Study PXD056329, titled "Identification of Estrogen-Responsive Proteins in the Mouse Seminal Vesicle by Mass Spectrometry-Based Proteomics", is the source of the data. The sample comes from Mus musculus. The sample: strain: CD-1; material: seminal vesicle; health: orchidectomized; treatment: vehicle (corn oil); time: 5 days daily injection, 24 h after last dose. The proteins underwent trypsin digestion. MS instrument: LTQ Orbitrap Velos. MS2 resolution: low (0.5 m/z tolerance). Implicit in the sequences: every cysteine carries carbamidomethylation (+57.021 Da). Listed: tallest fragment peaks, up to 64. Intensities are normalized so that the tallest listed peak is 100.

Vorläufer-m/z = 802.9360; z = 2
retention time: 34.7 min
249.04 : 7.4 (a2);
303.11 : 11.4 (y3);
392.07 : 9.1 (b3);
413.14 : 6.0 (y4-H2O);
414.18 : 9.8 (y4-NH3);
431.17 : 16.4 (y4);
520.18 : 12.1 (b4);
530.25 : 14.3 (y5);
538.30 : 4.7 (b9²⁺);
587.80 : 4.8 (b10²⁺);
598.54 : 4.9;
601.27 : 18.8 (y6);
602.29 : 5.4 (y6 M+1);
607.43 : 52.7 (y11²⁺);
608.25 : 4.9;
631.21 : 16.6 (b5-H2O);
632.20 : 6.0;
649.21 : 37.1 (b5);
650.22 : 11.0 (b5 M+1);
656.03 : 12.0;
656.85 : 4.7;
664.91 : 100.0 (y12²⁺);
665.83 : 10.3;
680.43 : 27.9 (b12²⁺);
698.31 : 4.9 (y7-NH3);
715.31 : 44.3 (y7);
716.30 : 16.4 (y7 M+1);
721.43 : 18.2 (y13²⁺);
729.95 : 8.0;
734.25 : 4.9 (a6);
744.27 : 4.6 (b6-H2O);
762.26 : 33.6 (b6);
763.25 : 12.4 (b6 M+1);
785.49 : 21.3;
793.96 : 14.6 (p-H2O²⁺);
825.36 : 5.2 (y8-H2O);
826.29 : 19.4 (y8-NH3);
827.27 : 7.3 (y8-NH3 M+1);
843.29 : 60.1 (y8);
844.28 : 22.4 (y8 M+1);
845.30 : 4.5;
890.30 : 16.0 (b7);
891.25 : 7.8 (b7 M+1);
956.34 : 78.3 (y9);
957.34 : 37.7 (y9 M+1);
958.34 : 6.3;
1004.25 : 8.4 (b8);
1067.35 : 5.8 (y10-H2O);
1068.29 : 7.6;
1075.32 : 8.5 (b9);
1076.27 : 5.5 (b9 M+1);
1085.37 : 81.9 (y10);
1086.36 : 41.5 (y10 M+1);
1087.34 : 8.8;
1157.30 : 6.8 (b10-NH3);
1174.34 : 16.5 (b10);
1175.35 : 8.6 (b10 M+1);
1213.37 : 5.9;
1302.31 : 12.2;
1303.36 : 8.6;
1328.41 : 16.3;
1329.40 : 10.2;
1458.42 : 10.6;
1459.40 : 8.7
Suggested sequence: YIN(deam)KEIQNAVQGVK (secure, 99%)
Molecular formula: C71H117N19O23
Calculated monoisotopic mass: 1603.8570 Da
Intensity explained: 85%
Bonds covered: 12 of 13
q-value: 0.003
Species: Mus musculus
Precursor neutral mass: 1603.857 Da